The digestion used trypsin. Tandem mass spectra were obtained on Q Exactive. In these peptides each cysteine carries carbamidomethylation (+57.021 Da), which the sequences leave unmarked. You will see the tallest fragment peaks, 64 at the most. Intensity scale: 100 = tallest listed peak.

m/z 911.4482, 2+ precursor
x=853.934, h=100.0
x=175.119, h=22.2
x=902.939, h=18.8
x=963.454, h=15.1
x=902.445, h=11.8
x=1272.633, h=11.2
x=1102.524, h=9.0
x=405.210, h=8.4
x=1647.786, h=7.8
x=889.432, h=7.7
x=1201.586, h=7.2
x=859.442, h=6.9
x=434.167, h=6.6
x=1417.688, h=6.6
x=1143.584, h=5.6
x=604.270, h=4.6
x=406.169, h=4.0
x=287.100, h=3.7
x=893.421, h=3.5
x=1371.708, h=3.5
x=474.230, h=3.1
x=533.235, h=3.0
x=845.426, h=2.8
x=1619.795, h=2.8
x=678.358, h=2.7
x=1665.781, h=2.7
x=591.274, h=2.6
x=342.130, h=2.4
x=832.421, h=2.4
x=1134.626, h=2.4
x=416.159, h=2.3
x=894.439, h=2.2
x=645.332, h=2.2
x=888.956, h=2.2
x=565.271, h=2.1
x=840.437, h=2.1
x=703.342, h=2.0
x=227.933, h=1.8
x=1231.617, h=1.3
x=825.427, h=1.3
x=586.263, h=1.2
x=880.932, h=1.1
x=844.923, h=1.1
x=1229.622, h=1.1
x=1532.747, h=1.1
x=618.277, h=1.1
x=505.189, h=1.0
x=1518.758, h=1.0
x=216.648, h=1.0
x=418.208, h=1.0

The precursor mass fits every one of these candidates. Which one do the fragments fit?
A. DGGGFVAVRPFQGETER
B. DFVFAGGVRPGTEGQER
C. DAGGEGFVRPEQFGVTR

Candidate A: DGGGFVAVRPFQGETER. Matched b and y ions: 16 for A, 5 for B and 4 for C.

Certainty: high
Explained peaks: 175.12 is y1, 287.10 is b4, 405.21 is y3, 406.17 is a5, 416.16 is b5-H2O, 434.17 is b5, 533.24 is b6, 586.26 is b7-H2O, 591.27 is y5, 604.27 is b7, 645.33 is y11^2+, 703.34 is b8, 825.43 is y15^2+, 844.92 is y16-H2O^2+, 845.43 is y16-NH3^2+, 853.93 is y16^2+, 859.44 is b9, 902.45 is p-H2O^2+, 902.94 is p-NH3^2+, 963.45 is y8, 1102.52 is y9-NH3, 1201.59 is y10-NH3, 1231.62 is b12, 1272.63 is y11-NH3, 1371.71 is y12-NH3, 1417.69 is b14, 1647.79 is b16